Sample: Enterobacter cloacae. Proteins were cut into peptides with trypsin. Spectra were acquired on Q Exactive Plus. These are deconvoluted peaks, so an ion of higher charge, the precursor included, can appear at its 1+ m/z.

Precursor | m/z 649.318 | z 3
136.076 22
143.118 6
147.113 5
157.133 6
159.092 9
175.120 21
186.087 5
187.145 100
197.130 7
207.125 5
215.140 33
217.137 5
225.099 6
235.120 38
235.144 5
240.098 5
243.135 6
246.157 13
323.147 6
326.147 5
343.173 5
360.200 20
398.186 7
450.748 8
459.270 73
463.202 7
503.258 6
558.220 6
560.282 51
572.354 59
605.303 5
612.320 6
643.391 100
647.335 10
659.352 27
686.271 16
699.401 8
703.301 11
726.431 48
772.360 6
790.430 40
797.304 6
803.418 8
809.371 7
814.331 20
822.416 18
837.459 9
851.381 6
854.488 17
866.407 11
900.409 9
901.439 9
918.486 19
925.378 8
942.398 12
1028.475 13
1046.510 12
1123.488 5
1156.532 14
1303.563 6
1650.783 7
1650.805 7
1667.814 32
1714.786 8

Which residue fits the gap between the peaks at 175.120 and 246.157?
The difference is 71.037, which corresponds to alanine (A), residue mass 71.037.

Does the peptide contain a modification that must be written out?
Yes, carbamidomethylation on C6 and oxidation on M10.

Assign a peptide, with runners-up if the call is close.
TLPHYC[Carbamidomethyl]QQQM[Oxidation]AIVNAR [near certain, 99%]

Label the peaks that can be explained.
- Imm-Y, 136.08
- y(1), 175.12
- int(NA), 186.09
- a(2), 187.15
- b(2)-H2O, 197.13
- int(PH-CO), 207.13
- b(2), 215.14
- int(PH), 235.12
- y(2), 246.16
- y(3)-NH3, 343.17
- y(3), 360.20
- int(PHY), 398.19
- y(4), 459.27
- int(PHYC[Carbamidomethyl]), 558.22
- y(5), 572.35
- b(5), 612.32
- y(6), 643.39
- int(PHYC[Carbamidomethyl]Q), 686.27
- y(7)-CH4SO, 726.43
- y(7), 790.43
- y(13)-NH3++, 809.37
- int(PHYC[Carbamidomethyl]QQ), 814.33
- y(8)-CH4SO, 854.49
- y(14)++, 866.41
- b(7), 900.41
- y(8), 918.49
- b(8), 1028.48
- b(9), 1156.53
- b(10), 1303.56
- y(14)-CH4SO, 1667.81
- y(14)-NH3, 1714.79

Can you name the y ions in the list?
y1, y2, y3, y4, y5, y6, y7, y8 and y14.

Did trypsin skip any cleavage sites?
There are none.

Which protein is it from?
YjjI family glycine radical enzyme (HWQ14_01500, A0A7H8U9C1), residues 267 to 282.

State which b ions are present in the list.
b2, b5, b7, b8, b9 and b10.